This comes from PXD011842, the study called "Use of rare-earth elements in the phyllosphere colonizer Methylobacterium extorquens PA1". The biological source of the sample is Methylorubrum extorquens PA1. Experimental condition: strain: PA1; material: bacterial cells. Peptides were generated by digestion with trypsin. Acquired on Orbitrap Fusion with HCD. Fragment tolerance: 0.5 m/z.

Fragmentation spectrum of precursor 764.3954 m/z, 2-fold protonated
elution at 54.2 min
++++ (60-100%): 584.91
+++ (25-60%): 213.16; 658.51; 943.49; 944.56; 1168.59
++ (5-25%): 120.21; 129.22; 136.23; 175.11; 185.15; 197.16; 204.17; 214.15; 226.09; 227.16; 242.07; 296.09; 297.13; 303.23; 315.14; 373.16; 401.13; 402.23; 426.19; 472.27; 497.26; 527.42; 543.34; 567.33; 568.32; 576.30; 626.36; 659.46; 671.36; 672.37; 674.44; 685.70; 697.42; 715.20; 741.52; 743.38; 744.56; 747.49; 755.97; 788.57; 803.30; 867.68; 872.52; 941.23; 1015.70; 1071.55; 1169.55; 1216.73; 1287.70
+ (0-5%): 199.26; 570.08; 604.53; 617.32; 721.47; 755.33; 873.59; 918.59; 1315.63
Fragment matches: 175.11 is y1 +R; 401.13 is y3 +PE; 472.27 is y4 +A; 543.34 is y5 +A; 672.37 is y6 +E; 743.38 is y7 +A; 872.52 is y8 +E; 943.49 is y9 +A; 1071.55 is y10 +Q; 1168.59 is y11 +P; 584.91 is y11^2; 1315.63 is y12 +F; 658.51 is y12^2; 213.16 is b2 +LV; 527.42 is y10-H2O^2; 567.33 is b5-H2O; 568.32 is b5-NH3; 185.15 is a2; 755.33 is parent-H2O^2; 120.21 is Imm-F; 744.56 is y7 iso1; 873.59 is y8 iso1; 1169.55 is y11 iso1
Candidate: LVFPQAEAEAAPER
P(correct): 0.99
Alternatives: none in contention
Elemental formula: C68H106N18O22; Monoisotopic mass: 1526.7729 Da; Mass error: +2.2 ppm; Bond coverage: 11 of 13; From protein: 7-carboxy-7-deazaguanine synthase (queE, A0AAX3WIF4); Position in protein: 150-163; Organism: Methylorubrum extorquens; Observed mass: 1526.776 Da